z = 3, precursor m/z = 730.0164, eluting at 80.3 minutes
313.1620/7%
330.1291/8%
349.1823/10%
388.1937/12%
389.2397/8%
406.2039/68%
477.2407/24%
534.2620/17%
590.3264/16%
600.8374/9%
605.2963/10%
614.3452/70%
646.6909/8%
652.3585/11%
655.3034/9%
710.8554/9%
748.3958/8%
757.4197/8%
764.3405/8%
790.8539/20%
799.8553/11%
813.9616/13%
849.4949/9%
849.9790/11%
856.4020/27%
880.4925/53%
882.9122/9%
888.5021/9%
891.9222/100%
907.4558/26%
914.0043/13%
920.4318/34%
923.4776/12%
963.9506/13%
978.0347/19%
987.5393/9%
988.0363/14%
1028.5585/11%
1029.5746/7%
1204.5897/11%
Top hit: EYFRGEEEIGVMSAIAGSSR
How sure: 0.90
Runners-up: none
Modifications: none | Elemental formula: C93H146N26O33S | Theoretical neutral mass: 2187.0266 Da | Matched intensity: 49% | Bonds covered: 8 of 19 | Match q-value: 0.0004 | Order not fixed by the main ion series: E1-V11, S19-R20
Peak labels:
- 349.1823: y3
- 388.1937: y4-H2O
- 406.2039: y4
- 477.2407: y5
- 590.3264: y6
- 655.3034: b11++
- 748.3958: y8
- 764.3405: b13++
- 790.8539: b14-H2O++
- 799.8553: b14++
- 856.4020: b15++
- 882.9122: b16-H2O++
- 891.9222: b16++
- 920.4318: b17++
- 963.9506: b18++

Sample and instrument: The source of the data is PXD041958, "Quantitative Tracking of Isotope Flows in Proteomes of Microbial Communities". Conditions of this sample: organism: acid mine drainage microbial community; material: biofilm; time: time point 0; setting: laboratory bioreactor, 40 °C, aerobic. Peptides were generated by digestion with trypsin. Instrument: LTQ Orbitrap Velos; fragmentation: CID.